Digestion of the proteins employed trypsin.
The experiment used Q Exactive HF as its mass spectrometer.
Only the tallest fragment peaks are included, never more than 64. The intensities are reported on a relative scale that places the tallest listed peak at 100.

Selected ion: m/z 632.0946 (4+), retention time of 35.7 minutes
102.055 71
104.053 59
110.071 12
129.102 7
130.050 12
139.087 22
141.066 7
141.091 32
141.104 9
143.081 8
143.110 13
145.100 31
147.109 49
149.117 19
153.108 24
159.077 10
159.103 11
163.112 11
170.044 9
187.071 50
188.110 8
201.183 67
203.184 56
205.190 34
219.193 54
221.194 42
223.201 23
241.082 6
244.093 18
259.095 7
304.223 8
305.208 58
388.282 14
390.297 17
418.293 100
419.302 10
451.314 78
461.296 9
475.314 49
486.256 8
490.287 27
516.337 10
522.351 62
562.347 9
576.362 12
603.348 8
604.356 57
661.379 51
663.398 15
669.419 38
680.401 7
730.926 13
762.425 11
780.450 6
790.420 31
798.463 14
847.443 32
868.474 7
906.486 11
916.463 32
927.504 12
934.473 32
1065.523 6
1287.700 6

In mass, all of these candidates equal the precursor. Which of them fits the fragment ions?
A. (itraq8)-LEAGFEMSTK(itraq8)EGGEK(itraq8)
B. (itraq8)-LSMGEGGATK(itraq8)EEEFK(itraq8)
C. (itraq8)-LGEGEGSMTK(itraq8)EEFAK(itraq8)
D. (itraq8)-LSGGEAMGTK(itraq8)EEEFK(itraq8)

It is C, (itraq8)-LGEGEGSMTK(itraq8)EEFAK(itraq8).

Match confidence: 99%
Fragment matches:
418.293 → b1
451.314 → y1
102.055 → immonium E
522.351 → y2
104.053 → immonium M
305.208 → intact tag
604.356 → b3
661.379 → b4
187.071 → int GE
475.314 → b2
669.419 → y3
847.443 → b6
916.463 → b7-H2O
934.473 → b7
790.420 → b5
244.093 → int GEG
390.297 → a1
663.398 → int TK(itraq8)E
798.463 → y4
730.926 → y7^2
927.504 → y5
576.362 → a3
762.425 → a5
159.077 → int GE-CO
562.347 → int K(itraq8)E
868.474 → y10^2
680.401 → y6^2
1065.523 → b8
780.450 → y4-H2O